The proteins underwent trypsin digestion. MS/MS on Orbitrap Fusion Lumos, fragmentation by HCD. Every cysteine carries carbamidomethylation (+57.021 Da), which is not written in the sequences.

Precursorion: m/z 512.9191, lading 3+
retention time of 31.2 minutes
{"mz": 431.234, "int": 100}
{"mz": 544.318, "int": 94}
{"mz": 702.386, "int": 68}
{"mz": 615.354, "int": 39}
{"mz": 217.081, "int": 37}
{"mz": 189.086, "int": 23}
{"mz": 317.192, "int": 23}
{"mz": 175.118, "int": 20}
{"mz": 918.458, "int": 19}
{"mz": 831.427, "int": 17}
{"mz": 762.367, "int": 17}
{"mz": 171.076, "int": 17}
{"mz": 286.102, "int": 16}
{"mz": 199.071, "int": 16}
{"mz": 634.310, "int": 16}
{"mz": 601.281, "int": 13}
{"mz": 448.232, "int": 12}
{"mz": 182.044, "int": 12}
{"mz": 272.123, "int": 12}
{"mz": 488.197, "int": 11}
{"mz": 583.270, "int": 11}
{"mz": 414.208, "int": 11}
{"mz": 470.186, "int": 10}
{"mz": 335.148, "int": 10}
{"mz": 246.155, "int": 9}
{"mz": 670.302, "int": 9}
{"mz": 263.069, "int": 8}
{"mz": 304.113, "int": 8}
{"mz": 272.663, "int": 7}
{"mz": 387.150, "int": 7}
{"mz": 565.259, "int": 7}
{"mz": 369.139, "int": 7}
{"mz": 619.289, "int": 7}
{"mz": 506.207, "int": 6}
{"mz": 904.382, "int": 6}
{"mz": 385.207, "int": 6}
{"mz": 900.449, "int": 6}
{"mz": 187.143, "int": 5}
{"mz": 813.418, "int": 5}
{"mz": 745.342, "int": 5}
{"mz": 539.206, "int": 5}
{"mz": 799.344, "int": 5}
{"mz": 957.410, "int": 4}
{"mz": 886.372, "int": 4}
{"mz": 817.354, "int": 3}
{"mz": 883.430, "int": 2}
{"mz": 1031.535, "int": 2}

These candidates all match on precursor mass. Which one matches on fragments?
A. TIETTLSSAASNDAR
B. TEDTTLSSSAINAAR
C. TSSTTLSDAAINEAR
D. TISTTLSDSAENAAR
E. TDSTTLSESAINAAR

E
Matched b and y ion counts: 2 for A, 8 for B, 3 for C, 4 for D and 15 for E.

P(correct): 99%
Fragment assignments: y1 (175.118), a2 (189.086), b2-H2O (199.071), b2 (217.081), y2 (246.155), y5 2+ (272.663), b3-H2O (286.102), b3 (304.113), y3 (317.192), b4-H2O (387.150), y4-NH3 (414.208), y4 (431.234), b5-H2O (488.197), b5 (506.207), y5 (544.318), b6-H2O (601.281), y6 (615.354), b6 (619.289), y7 (702.386), y8-H2O (813.418), b8-H2O (817.354), y8 (831.427), y9-H2O (900.449), b9-H2O (904.382), y9 (918.458), y10 (1031.535)